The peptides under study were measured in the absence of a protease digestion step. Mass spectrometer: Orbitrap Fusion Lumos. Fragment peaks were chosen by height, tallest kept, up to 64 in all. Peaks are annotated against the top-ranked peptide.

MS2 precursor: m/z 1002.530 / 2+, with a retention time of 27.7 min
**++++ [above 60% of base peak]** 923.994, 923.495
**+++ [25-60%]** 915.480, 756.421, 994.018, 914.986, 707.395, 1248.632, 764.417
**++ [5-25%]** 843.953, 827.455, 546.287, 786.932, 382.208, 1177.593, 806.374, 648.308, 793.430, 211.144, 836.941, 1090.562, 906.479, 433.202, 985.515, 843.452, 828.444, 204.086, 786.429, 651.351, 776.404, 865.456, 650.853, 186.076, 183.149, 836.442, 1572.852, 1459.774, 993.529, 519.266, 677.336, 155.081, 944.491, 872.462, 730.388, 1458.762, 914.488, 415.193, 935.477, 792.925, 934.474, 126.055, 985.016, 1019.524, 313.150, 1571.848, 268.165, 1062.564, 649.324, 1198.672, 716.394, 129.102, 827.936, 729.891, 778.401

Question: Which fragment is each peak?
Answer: 433.202 is y5 | 546.287 is y6 +L | 756.421 is y8 +PL | 827.455 is y9 +A | 1198.672 is y12 +KKD | 923.495 is y18++ | 313.150 is b4 | 677.336 is b7 +LNH | 806.374 is b8 +E | 934.474 is b9 +K | 1062.564 is b10 +K | 1177.593 is b11 +D | 1248.632 is b12 +A | 1458.762 is b14 +PL | 729.891 is b14++ | 1571.848 is b15 +L | 786.429 is b15++ | 843.452 is b16++ +N | 915.480 is b18++ +GS | 415.193 is y5-H2O | 914.488 is y18-H2O++ | 914.986 is y18-NH3++ | 906.479 is b18-H2O++ | 935.477 is b19-NH3++ | 993.529 is parent-H2O++ | 994.018 is parent-NH3++ | 155.081 is int. PG | 183.149 is int. PL-CO | 211.144 is int. PL | 268.165 is int. PGL | 382.208 is int. PGLN | 519.266 is int. PGLNH | 648.308 is int. PGLNHE | 730.388 is b14++ M+1 | 786.932 is b15++ M+1 | 843.953 is b16++ M+1 | 923.994 is y18++ M+1 | 1459.774 is b14 M+1 | 1572.852 is b15 M+1

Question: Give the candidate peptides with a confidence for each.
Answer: SAPGLNHEKKDAPLLNGSGV [99%]

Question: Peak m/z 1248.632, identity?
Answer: m/z 1248.632 = b12; the first 12 residues (SAPGLNHEKKDA), charge 1+.

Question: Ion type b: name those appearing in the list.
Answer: b4, b7, b8, b9, b10, b11, b12, b14, b15, b16 and b18.

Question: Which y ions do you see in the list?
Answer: y5, y6, y8, y9, y12 and y18.